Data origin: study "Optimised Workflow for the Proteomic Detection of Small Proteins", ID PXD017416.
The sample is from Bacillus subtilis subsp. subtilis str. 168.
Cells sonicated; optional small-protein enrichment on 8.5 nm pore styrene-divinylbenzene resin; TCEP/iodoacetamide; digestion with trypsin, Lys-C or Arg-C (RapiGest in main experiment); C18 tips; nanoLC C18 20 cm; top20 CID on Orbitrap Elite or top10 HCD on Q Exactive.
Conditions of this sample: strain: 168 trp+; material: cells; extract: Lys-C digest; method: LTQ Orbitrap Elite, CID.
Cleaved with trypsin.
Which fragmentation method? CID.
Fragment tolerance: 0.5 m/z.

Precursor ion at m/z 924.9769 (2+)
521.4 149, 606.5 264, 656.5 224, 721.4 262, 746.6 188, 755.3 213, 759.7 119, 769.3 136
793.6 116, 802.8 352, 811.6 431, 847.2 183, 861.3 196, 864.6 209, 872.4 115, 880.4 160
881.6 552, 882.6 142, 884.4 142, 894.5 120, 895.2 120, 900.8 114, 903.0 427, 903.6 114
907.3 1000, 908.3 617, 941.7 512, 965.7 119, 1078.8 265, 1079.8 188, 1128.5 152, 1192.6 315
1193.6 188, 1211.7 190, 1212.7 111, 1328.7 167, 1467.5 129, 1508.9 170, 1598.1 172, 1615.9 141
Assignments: 521.4 = y5, 721.4 = y7, 884.4 = y8, 941.7 = y9, 1078.8 = y10, 1192.6 = y11, 1508.9 = y14, 755.3 = y14++, 811.6 = y15++, 847.2 = y16++, 965.7 = b9, 1128.5 = b10, 1328.7 = b12, 1615.9 = b15, 1211.7 = b11-H2O, 1079.8 = y10 isotope, 1193.6 = y11 isotope
Match: [+57.0215]-VALTSQNHGYTVSSISK (confidence 0.85)
Molecular formula: C79H129N23O28
Error: +0.8 ppm
Share of listed intensity explained: 40%
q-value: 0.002
Protein: Carbamoyl phosphate synthase pyrimidine-specific small chain (pyrAA, P25993)
Protein's organism: Bacillus subtilis
Order taken from the database: T4-Q6, T11-V12, S13-I15, S16-K17